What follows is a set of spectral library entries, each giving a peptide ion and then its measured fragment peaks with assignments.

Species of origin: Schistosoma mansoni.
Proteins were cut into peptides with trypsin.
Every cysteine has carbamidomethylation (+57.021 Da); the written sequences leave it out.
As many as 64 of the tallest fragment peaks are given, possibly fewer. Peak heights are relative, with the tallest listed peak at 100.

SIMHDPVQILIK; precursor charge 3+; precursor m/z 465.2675
| 102.055 | 15.3 |,
| 110.071 | 44.6 | (imm. H),
| 120.081 | 100.0 |,
| 129.102 | 41.9 | (y(1)-H2O),
| 130.086 | 28.7 | (y(1)-NH3),
| 136.076 | 38.5 |,
| 141.102 | 10.5 |,
| 143.118 | 14.6 |,
| 147.113 | 42.8 | (y(1)),
| 149.023 | 20.8 |,
| 169.097 | 5.7 |,
| 169.133 | 5.9 |,
| 173.128 | 29.3 | (a(2)),
| 175.119 | 35.3 |,
| 183.113 | 20.8 | (b(2)-H2O),
| 185.165 | 10.1 |,
| 186.123 | 11.8 |,
| 187.144 | 7.8 | (y(3)++),
| 191.118 | 9.2 |,
| 197.128 | 9.5 |,
| 199.180 | 12.8 |,
| 201.123 | 38.4 | (b(2)),
| 207.098 | 8.9 |,
| 215.139 | 8.5 |,
| 219.112 | 5.1 |,
| 227.175 | 8.3 |,
| 229.118 | 5.5 |,
| 229.166 | 6.0 |,
| 233.164 | 8.5 |,
| 235.116 | 5.8 | (b(4)++),
| 242.149 | 6.9 |,
| 244.165 | 8.3 |,
| 251.102 | 5.6 |,
| 253.093 | 8.3 |,
| 255.147 | 5.2 |,
| 259.123 | 8.4 |,
| 260.196 | 12.9 | (y(2)),
| 261.158 | 5.0 |,
| 269.106 | 7.6 |,
| 288.203 | 9.9 |,
| 294.180 | 6.1 |,
| 315.176 | 7.3 |,
| 317.175 | 9.9 |,
| 333.103 | 9.1 |,
| 339.113 | 6.7 |,
| 346.177 | 9.7 |,
| 360.028 | 14.5 |,
| 362.026 | 65.7 |,
| 363.024 | 12.1 |,
| 384.133 | 9.8 | (int(MHD)),
| 407.267 | 4.8 |,
| 425.312 | 5.6 |,
| 432.087 | 13.6 |,
| 459.259 | 7.5 | (parent-H2O+++),
| 497.313 | 4.9 |,
| 543.340 | 8.5 |,
| 555.298 | 9.4 |,
| 584.250 | 7.2 | (b(5)),
| 601.372 | 11.2 |,
| 630.393 | 11.6 |,
| 687.018 | 5.1 |,
| 716.392 | 5.0 |,
| 721.044 | 45.6 |,
| 743.472 | 5.8 |
Conf.: 0.99

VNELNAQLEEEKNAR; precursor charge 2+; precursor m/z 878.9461
| 129.102 | 3.7 |,
| 158.092 | 2.6 | (y(1)-NH3),
| 169.097 | 6.4 |,
| 175.119 | 11.2 | (y(1)),
| 186.087 | 2.2 | (int(NA)),
| 186.124 | 1.9 | (a(2)),
| 197.092 | 9.8 | (b(2)-NH3),
| 197.129 | 2.6 |,
| 200.139 | 2.3 | (int(LN-CO)),
| 214.118 | 38.5 | (b(2)),
| 215.140 | 2.5 |,
| 216.098 | 3.5 | (int(NE-CO)),
| 226.083 | 3.2 | (int(NE-H2O)),
| 228.135 | 2.9 | (int(LN)),
| 235.393 | 1.8 |,
| 240.135 | 1.9 |,
| 244.093 | 16.0 | (int(NE)),
| 246.156 | 2.7 | (y(2)),
| 266.114 | 2.7 |,
| 289.386 | 2.2 |,
| 298.141 | 2.5 |,
| 299.173 | 4.3 | (int(LNA)),
| 315.166 | 4.3 | (a(3)),
| 326.135 | 11.5 | (b(3)-NH3),
| 339.166 | 10.0 | (int(NEL-H2O)),
| 340.151 | 1.7 |,
| 343.161 | 46.2 | (b(3)),
| 357.177 | 15.7 | (int(NEL)),
| 360.199 | 12.5 | (y(3)),
| 367.743 | 1.7 |,
| 402.696 | 6.0 |,
| 410.203 | 2.1 |,
| 411.225 | 7.9 |,
| 412.183 | 1.9 |,
| 439.220 | 2.1 | (b(4)-NH3),
| 454.192 | 2.1 |,
| 456.245 | 4.7 | (b(4)),
| 488.294 | 18.0 | (y(4)),
| 521.233 | 2.2 |,
| 553.264 | 4.7 | (b(5)-NH3),
| 617.337 | 15.4 | (y(5)),
| 641.326 | 8.0 | (b(6)),
| 746.377 | 32.3 | (y(6)),
| 752.353 | 3.5 | (b(7)-NH3),
| 778.238 | 2.3 |,
| 857.405 | 4.4 | (y(7)-H2O),
| 875.421 | 59.0 | (y(7)),
| 934.498 | 3.1 |,
| 988.506 | 92.2 | (y(8)),
| 1098.557 | 5.4 | (y(9)-H2O),
| 1099.540 | 23.0 | (y(9)-NH3),
| 1116.564 | 60.6 | (y(9)),
| 1187.602 | 57.5 | (y(10)),
| 1203.248 | 3.5 |,
| 1267.599 | 4.8 |,
| 1284.624 | 12.5 | (y(11)-NH3),
| 1301.644 | 100.0 | (y(11)),
| 1323.205 | 3.5 |,
| 1414.723 | 19.4 | (y(12)),
| 1529.201 | 4.5 |,
| 1544.781 | 4.2 |,
| 1610.660 | 6.6 |,
| 1610.893 | 14.3 |,
| 1611.276 | 5.1 |
Conf.: 0.99

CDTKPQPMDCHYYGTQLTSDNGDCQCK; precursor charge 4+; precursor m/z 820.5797
| 226.118 | 23.5 | (int(PQ)),
| 230.058 | 3.4 |,
| 230.150 | 20.7 | (int(TK)),
| 240.098 | 4.6 |,
| 242.151 | 3.6 | (int(QL)),
| 258.109 | 7.0 |,
| 258.145 | 3.3 |,
| 276.065 | 18.3 | (b(2)),
| 276.979 | 6.8 |,
| 289.097 | 8.8 | (int(CQ)),
| 289.133 | 4.3 | (y(2)-H2O),
| 290.117 | 3.1 | (y(2)-NH3),
| 307.144 | 25.5 | (y(2)),
| 311.172 | 4.4 |,
| 333.086 | 3.8 | (int(GDC)),
| 344.128 | 4.5 | (int(PMD)),
| 359.102 | 4.4 | (b(3)-H2O),
| 377.112 | 36.8 | (b(3)),
| 417.192 | 3.4 | (y(3)-H2O),
| 418.176 | 7.9 | (y(3)-NH3),
| 435.202 | 9.7 | (y(3)),
| 461.157 | 4.4 | (int(CHY)),
| 469.187 | 5.6 |,
| 487.198 | 7.3 | (b(4)-H2O),
| 505.209 | 3.9 | (b(4)),
| 562.255 | 4.9 |,
| 569.241 | 4.1 | (int(PQPMD)),
| 595.233 | 57.9 | (y(4)),
| 641.220 | 4.8 | (int(PMDCH)),
| 710.256 | 16.0 | (y(5)),
| 730.325 | 21.0 | (b(6)),
| 741.352 | 4.0 |,
| 767.282 | 67.7 | (y(6)),
| 803.437 | 4.6 |,
| 864.301 | 6.2 | (y(7)-NH3),
| 881.323 | 62.1 | (y(7)),
| 910.350 | 4.0 |,
| 967.343 | 4.1 |,
| 979.322 | 14.7 | (y(8)-NH3),
| 996.349 | 47.7 | (y(8)),
| 1029.397 | 4.8 |,
| 1065.369 | 6.0 | (y(9)-H2O),
| 1066.360 | 24.0 | (y(9)-NH3),
| 1073.435 | 17.1 | (b(9)),
| 1083.381 | 100.0 | (y(9)),
| 1107.391 | 5.5 |,
| 1126.547 | 17.5 |,
| 1167.397 | 20.3 | (y(10)-NH3),
| 1184.431 | 56.0 | (y(10)),
| 1186.423 | 7.7 |,
| 1235.462 | 4.5 |,
| 1253.466 | 8.5 |,
| 1271.762 | 3.5 |,
| 1280.493 | 5.5 | (y(11)-NH3),
| 1297.504 | 4.3 | (y(11)),
| 1368.533 | 4.7 |,
| 1370.527 | 5.9 | (b(11)),
| 1478.584 | 10.0 |,
| 1480.565 | 4.2 |,
| 1533.574 | 6.7 | (b(12)),
| 1575.453 | 18.7 |,
| 1836.715 | 16.4 | (b(15)-H2O),
| 1965.761 | 8.2 | (b(16)-NH3),
| 1982.771 | 43.4 | (b(16))
Conf.: 0.99